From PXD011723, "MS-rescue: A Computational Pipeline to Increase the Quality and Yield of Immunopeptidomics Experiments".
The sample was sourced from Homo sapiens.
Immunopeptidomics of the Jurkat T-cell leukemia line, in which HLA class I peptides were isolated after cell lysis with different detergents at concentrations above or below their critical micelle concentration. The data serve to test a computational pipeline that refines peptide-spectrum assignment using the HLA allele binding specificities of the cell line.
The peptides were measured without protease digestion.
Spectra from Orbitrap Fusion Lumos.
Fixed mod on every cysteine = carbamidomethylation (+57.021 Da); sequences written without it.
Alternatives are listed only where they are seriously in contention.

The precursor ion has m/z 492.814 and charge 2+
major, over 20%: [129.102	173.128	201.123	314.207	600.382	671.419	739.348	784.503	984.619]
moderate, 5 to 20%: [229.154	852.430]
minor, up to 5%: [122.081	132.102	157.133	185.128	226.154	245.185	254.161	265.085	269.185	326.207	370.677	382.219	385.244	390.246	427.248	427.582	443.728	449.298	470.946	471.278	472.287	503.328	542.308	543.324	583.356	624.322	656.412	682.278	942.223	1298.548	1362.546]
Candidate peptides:
1. SLLAPIRSK	0.99
Mods: none | Molecular formula: C44H81N13O12 | Calculated monoisotopic mass: 983.6128 Da | Bonds covered: 6 of 8 | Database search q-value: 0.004
Annotated peaks: 129.102: y1-H2O, 157.133: int LA-CO, 173.128: a2, 185.128: int LA, 201.123: b2, 314.207: b3, 385.244: b4, 390.246: y3, 449.298: y8 2+, 503.328: y4, 583.356: y5-NH3, 600.382: y5, 671.419: y6, 784.503: y7, 984.619: parent
Apparently also in the isolation window: RPQGGQDIL (2+), giving 132.102: y1, 245.185: y2, 254.161: b2, 382.219: b3, 624.322: b6, 739.348: b7, 852.430: b8